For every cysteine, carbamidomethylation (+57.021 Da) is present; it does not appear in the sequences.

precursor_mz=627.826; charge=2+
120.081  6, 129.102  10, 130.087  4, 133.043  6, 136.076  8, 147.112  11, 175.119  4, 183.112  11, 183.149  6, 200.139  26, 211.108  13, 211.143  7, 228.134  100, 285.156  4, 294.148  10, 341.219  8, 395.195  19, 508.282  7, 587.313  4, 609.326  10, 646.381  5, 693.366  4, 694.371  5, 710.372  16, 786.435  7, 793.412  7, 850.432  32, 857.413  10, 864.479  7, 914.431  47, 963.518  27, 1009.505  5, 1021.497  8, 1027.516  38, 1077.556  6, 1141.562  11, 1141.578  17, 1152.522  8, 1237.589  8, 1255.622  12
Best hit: INLGM[Oxidation]TTLTM[Oxidation]K
Match probability: 99%
PTMs: oxidation on M5 and oxidation on M10; Chemical formula: C52H95N13O18S2; Bonds covered: 10 of 10; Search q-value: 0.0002; Precursor neutral mass: 1253.637 Da; Stretches of unproven order: none
Fragment ions: 147.112 y1, 294.148 y2, 395.195 y3, 508.282 y4, 609.326 y5, 710.372 y6, 857.413 y7, 914.431 y8, 1027.516 y9, 1141.562 y10, 228.134 b2, 341.219 b3, 129.102 y1-H2O, 130.087 y1-NH3, 793.412 y7-CH4SO, 850.432 y8-CH4SO, 963.518 y9-CH4SO, 1009.505 y9-H2O, 1077.556 y10-CH4SO, 211.108 b2-NH3, 200.139 a2, 285.156 internal-NLG

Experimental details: The material is from Arabidopsis thaliana. For digestion, trypsin was used. Spectra were acquired on Q Exactive HF. Multiply charged fragments may be listed at their singly charged m/z, since the data were charge-deconvoluted.